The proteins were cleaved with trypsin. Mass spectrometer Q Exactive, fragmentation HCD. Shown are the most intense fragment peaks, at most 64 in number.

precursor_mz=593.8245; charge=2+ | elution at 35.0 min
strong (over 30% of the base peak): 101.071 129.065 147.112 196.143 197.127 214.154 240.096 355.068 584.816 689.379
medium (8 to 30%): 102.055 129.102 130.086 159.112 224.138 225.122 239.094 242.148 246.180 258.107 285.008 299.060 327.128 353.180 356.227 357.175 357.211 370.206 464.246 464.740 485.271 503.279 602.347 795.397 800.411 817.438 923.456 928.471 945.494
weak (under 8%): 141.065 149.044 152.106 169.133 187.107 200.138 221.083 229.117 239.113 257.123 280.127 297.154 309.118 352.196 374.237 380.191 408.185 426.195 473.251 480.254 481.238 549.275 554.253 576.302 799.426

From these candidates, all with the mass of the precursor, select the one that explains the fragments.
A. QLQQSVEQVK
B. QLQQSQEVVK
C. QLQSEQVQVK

Candidate A, QLQQSVEQVK. b and y ions that find a matching peak: 11 for A, 9 for B and 8 for C.

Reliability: very strong
Interpreted peaks: {"y1+": 147.11, "y2+": 246.18, "y3+": 374.24, "y4+": 503.28, "y5+": 602.35, "y6+": 689.38, "y7+": 817.44, "y8+": 945.49, "y8++": 473.25, "b2+": 242.15, "b3+": 370.21, "y1-H2O+": 129.10, "y1-NH3+": 130.09, "y3-H2O+": 356.23, "y3-NH3+": 357.21, "y4-H2O+": 485.27, "y7-H2O+": 799.43, "y7-NH3+": 800.41, "y8-NH3+": 928.47, "y8-H2O++": 464.25, "y8-NH3++": 464.74, "b2-H2O+": 224.14, "b2-NH3+": 225.12, "b3-H2O+": 352.20, "b3-NH3+": 353.18, "b4-H2O+": 480.25, "b4-NH3+": 481.24, "b7-H2O+": 795.40, "b8-H2O+": 923.46, "a1+": 101.07, "a2+": 214.15, "precursor-H2O++": 584.82, "int. SV-CO": 159.11, "int. SV": 187.11, "int. VE": 229.12, "int. EQ-H2O": 240.10, "int. QQ": 257.12, "int. EQ": 258.11, "int. VEQ": 357.18, "immonium E": 102.06}